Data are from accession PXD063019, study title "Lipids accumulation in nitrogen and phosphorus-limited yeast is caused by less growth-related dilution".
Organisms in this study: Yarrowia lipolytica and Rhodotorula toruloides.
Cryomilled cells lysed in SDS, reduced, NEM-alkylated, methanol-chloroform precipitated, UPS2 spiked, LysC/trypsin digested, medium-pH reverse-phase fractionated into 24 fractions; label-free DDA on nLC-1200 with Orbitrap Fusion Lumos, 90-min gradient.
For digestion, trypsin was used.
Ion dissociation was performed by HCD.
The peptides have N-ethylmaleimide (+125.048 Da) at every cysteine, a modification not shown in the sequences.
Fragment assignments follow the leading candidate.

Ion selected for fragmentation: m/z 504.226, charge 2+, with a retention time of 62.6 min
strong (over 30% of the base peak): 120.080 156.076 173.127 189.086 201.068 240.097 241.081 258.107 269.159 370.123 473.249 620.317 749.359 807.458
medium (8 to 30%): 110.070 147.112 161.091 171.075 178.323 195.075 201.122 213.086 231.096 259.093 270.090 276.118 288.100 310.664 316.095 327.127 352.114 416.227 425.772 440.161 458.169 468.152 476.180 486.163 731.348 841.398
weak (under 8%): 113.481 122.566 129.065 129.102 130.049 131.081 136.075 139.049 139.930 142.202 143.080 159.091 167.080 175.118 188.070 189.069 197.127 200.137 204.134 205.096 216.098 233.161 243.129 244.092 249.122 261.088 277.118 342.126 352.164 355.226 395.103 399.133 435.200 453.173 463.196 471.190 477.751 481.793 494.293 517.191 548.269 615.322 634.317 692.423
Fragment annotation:
156.076 y(1)
269.159 y(2)
416.227 y(3)
473.249 y(4)
620.317 y(5)
310.664 y(5)^2+
749.359 y(6)
259.093 b(2)
731.348 y(6)-H2O
241.081 b(2)-H2O
370.123 b(3)-H2O
517.191 b(4)-H2O
231.096 a(2)
205.096 FG internal
249.122 EF-CO internal
277.118 EF internal
352.164 FGF internal
110.070 immonium H
120.080 immonium F
Proposed sequence: EEEFGFLH
Posterior probability: 99%
Other contenders: n/a
Modifications: none
Monoisotopic mass: 1006.4396 Da
Matched intensity: 44%
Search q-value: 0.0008
Termini: one end was not made by the enzyme
Order taken from the database: none